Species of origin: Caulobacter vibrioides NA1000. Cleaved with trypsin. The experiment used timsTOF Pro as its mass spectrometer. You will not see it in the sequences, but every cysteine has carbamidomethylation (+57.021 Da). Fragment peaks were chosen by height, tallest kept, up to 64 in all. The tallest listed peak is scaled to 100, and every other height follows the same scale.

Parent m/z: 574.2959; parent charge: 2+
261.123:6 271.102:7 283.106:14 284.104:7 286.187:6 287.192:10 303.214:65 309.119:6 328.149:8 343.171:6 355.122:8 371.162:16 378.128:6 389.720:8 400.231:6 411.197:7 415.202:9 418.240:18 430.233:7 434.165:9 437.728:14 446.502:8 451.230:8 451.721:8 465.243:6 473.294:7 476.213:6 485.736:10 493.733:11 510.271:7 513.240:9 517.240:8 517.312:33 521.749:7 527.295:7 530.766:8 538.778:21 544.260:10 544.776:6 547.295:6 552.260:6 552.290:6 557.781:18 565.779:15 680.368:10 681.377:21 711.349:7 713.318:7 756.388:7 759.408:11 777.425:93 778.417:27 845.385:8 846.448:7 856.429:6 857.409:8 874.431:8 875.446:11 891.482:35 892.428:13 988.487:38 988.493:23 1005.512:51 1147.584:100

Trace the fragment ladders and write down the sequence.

The 2+ precursor at m/z 574.2959 corresponds to a neutral mass of 1146.577 Da.

For the y series, read from the C-terminus and start from water plus a proton (19.018):
y2 303.214: +284.196 = tentatively K + R, order unknown
y3 418.240: +115.026 = D
y4 517.312: +99.072 = V
y5 680.368: +163.056 = Y
y6 777.425: +97.057 = P
y7 891.482: +114.057 = N
y8 1005.512: +114.030 = N
Subtract the last y ion from the whole peptide (MH+): 142.07 = tentatively A + A

b-ion series, N-terminus onward, starting at 1.007 (a proton):
b? 371.162: +370.155 = an unresolved gap
b? 845.385: +474.223 = an unresolved gap
From the end of the b ladder to the whole peptide (MH+, less water): 284.19 = tentatively K + R, order unknown

Together the steps give <142.07>NNPYVD<284.196>, with each open stretch written as its mass.

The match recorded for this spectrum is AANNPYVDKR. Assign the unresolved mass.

142.07: AA, 142.074 by calculation
284.196: KR, 284.196 by calculation
Calculated mass 1146.578 Da; observed 1146.577 Da.

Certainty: 99%
Annotated peaks:
| m/z | ion |
|---|---|
| 1147.584 | precursor |
| 777.425 | y(6) |
| 303.214 | y(2) |
| 1005.512 | y(8) |
| 988.487 | y(8)-NH3 |
| 891.482 | y(7) |
| 517.312 | y(4) |
| 538.778 | y(9)(2+) |
| 418.240 | y(3) |
| 371.162 | b(4) |
| 565.779 | precursor-NH3(2+) |
| 437.728 | y(7)-NH3(2+) |
| 759.408 | y(6)-H2O |
| 680.368 | y(5) |
| 845.385 | b(8) |
| 874.431 | y(7)-NH3 |
| 713.318 | b(7)-NH3 |
| 343.171 | a(4) |
| 400.231 | y(3)-H2O |
| 286.187 | y(2)-NH3 |
| 261.123 | internal-PY |